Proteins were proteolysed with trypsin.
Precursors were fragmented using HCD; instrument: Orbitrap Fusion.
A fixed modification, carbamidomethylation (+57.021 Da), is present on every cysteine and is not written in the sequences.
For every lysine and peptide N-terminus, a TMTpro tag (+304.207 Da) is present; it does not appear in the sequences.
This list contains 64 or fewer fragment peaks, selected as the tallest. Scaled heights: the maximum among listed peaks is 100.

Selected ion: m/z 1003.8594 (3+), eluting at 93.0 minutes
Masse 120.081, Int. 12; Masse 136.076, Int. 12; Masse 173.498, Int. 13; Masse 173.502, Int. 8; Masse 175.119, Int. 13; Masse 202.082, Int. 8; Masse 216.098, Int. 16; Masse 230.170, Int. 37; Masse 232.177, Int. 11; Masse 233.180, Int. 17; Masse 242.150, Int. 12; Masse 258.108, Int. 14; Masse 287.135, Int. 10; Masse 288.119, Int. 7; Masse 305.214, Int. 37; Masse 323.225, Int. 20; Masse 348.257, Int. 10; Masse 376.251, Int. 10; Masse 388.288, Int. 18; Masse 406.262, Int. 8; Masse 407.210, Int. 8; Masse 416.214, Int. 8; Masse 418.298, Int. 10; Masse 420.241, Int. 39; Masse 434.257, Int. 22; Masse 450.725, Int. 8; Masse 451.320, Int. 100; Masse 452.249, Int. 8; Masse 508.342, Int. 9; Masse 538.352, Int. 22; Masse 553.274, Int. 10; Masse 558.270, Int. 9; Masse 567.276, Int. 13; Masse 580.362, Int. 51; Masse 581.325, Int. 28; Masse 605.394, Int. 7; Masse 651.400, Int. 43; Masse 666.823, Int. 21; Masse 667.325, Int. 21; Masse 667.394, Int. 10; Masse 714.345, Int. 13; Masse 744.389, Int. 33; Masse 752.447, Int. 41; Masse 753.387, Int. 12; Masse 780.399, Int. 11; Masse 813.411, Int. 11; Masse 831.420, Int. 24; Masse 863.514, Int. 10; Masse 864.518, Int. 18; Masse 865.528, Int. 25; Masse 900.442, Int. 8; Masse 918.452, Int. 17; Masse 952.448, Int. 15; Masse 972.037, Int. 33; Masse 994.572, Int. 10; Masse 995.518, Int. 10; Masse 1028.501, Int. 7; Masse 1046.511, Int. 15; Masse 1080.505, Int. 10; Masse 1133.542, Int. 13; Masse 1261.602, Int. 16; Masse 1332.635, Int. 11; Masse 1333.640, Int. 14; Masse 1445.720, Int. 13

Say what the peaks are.
y1 451.320 | y2 580.362 | y3 651.400 | y4 752.447 | whole tag 305.214 | b3 744.389 | b2 581.325 | y5 865.528 | b4 831.420 | b1 434.257 | b5 918.452 | internal SQ 216.098 | b8 1261.602 | b6 1046.511 | b9 isotope 1333.640 | internal QE 258.108 | b7 1133.542 | b10 1445.720 | immonium Y 136.076 | internal LQ 242.150 | immonium F 120.081 | b9 1332.635 | b4-H2O 813.411 | y6 994.572 | internal SQA 287.135 | a1 406.262 | b5-H2O 900.442 | internal NS 202.082 | b6-H2O 1028.501

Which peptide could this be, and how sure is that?
1. EFYSSQSQALQNSLQELTAEK (0.99)

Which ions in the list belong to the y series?
y1, y2, y3, y4, y5 and y6.

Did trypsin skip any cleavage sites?
None were missed.

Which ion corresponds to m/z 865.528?
The peak at m/z 865.528 is y5: the last 5 residues (LTAEK), charge 1+.